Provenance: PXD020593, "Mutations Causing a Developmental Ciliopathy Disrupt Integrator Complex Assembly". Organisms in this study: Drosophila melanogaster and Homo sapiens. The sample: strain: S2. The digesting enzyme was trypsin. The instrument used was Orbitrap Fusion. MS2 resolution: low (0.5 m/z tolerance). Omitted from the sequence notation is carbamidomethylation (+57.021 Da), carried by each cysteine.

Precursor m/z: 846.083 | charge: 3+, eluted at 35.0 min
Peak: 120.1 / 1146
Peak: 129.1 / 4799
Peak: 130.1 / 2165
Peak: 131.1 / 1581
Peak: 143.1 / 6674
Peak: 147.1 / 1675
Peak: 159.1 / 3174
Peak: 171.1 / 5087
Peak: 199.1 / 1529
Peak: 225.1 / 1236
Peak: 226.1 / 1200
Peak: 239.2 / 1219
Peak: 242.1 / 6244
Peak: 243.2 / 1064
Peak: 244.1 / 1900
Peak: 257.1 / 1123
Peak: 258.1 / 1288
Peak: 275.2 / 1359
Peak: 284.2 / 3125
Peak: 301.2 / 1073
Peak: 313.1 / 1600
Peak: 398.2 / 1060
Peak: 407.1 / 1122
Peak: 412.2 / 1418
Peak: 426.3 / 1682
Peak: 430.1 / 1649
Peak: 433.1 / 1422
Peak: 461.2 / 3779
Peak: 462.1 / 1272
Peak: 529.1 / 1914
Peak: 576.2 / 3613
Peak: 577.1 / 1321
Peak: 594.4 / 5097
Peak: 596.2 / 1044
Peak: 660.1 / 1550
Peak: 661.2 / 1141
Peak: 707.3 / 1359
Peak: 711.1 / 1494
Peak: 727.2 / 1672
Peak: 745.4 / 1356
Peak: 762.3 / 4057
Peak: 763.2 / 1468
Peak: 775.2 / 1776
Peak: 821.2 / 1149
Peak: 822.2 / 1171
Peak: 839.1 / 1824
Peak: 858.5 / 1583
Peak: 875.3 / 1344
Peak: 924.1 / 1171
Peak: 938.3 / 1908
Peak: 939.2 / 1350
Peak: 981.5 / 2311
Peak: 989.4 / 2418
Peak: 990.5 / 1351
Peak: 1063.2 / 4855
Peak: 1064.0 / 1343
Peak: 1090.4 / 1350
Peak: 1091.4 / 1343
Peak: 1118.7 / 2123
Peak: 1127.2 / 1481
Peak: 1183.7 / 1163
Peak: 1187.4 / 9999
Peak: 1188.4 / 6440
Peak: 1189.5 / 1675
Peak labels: [(129.1, "y1-H2O"), (143.1, "a2"), (147.1, "y1"), (159.1, "immonium W"), (171.1, "b2"), (257.1, "y2-H2O"), (258.1, "y2-NH3"), (275.2, "y2"), (284.2, "b3"), (412.2, "b4"), (461.2, "y3"), (462.1, "y3 iso1"), (576.2, "y4"), (577.1, "y4 iso1"), (594.4, "y9++"), (762.3, "y5"), (763.2, "y5 iso1"), (858.5, "y13++"), (875.3, "y6"), (924.1, "y14++"), (989.4, "y7"), (990.5, "y7 iso1"), (1063.2, "y16++"), (1090.4, "y8"), (1127.2, "y17++"), (1183.7, "y18++"), (1187.4, "y9"), (1188.4, "y9 iso1")]
Candidate: GILQYDMWDKVPTNLWDWQK
ID confidence: secure, 99%
Formula: C119H170N28O32S
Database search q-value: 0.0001